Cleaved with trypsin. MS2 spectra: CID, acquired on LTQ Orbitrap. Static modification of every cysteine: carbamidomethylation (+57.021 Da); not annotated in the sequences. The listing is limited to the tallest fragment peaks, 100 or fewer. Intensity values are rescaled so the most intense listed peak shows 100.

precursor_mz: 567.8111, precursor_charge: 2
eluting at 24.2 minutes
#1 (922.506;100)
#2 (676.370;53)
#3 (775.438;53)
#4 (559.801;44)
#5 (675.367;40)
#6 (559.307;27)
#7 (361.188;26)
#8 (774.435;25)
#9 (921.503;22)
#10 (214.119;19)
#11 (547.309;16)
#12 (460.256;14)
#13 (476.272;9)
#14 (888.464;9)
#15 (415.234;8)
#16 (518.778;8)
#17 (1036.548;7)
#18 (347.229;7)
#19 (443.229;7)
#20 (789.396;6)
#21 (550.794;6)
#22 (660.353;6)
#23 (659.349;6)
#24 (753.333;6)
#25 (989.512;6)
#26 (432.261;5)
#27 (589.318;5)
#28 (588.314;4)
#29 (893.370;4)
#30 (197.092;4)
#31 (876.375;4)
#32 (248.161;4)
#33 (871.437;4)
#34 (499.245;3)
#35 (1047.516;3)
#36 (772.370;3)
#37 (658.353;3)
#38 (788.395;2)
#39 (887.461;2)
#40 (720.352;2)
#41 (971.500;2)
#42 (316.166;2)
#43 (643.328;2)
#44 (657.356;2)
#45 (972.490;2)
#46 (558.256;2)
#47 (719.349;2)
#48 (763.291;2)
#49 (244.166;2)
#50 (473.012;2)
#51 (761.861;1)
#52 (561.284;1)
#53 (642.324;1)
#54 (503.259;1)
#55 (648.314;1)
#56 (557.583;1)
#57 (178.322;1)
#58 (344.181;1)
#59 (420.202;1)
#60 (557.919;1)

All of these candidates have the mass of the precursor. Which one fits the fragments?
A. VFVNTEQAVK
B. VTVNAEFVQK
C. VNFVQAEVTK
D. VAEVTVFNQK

C, VNFVQAEVTK.

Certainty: firm, 99%
Ions assigned:
m/z 197.092: b2-NH3
m/z 214.119: b2
m/z 248.161: y2
m/z 347.229: y3
m/z 361.188: b3
m/z 432.261: a4
m/z 443.229: b4-NH3
m/z 460.256: b4
m/z 476.272: y4
m/z 547.309: y5
m/z 588.314: b5
m/z 642.324: b6-NH3
m/z 657.356: y6-H2O
m/z 659.349: b6
m/z 675.367: y6
m/z 774.435: y7
m/z 788.395: b7
m/z 887.461: b8
m/z 921.503: y8